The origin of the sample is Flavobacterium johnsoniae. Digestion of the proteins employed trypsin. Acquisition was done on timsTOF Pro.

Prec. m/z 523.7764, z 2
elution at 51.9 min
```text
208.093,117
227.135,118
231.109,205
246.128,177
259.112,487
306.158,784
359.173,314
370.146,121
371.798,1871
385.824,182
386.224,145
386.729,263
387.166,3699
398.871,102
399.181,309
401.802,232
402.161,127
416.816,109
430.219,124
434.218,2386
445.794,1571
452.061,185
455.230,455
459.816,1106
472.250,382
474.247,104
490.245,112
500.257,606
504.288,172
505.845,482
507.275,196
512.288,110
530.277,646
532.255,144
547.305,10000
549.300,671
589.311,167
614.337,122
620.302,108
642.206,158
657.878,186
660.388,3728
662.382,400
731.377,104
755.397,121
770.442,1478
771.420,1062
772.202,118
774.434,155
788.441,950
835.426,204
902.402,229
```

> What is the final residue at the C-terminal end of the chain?
Arginine, symbol R.

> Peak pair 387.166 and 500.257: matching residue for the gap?
That is a gap of 113.091, so it matches leucine or isoleucine (L/I) (residue mass 113.084).

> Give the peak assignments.
- y2 +MR, 306.158
- y3 +Q, 434.218
- y4 +L, 547.305
- y5 +I, 660.388
- y6 +Q, 788.441
- b2 +[Gln->pyro-Glu]-QF, 259.112
- b3 +Q, 387.166
- b4 +I, 500.257
- y4-17, 530.277
- y6-17, 771.420
- b3-17, 370.146
- a2, 231.109
- a3, 359.173

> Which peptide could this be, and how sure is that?
[Gln->pyro-Glu]-QFQILQMR
Estimated confidence: 0.99